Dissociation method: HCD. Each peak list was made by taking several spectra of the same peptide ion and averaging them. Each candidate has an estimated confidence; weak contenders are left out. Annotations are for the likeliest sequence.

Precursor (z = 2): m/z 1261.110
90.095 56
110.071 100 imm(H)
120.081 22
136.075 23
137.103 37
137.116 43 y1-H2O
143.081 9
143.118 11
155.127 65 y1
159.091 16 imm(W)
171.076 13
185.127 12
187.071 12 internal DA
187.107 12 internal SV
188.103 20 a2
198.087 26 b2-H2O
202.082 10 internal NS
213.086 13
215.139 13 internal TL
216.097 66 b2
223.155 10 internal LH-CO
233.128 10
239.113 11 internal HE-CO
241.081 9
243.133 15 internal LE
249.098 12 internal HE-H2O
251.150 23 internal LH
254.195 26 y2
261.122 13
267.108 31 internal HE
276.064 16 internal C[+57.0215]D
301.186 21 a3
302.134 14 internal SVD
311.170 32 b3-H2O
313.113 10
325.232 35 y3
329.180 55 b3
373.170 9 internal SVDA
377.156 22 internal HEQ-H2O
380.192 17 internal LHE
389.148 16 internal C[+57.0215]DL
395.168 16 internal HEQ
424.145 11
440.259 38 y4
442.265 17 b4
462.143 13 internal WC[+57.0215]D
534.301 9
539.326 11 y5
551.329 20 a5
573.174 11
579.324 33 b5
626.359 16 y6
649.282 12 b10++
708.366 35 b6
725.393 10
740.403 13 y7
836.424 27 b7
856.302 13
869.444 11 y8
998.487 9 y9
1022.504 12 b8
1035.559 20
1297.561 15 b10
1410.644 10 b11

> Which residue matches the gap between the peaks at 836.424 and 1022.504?
The gap comes to 186.080. The residue that fits is tryptophan (W), residue mass 186.079.

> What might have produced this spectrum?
{"NTLLHEQWC[+57.0215]DLLEENSVDAVK[+8.0142]": "firm, 99%"}

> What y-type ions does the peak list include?
y1, y2, y3, y4, y5, y6, y7, y8 and y9.

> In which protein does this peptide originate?
DNA-directed RNA polymerase subunit beta' (rpoC, P0A8T7), residues 861 to 881.

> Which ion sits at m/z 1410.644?
The peak at m/z 1410.644 is assigned to b11, which represents the first 11 residues (NTLLHEQWCDL), charge 1+.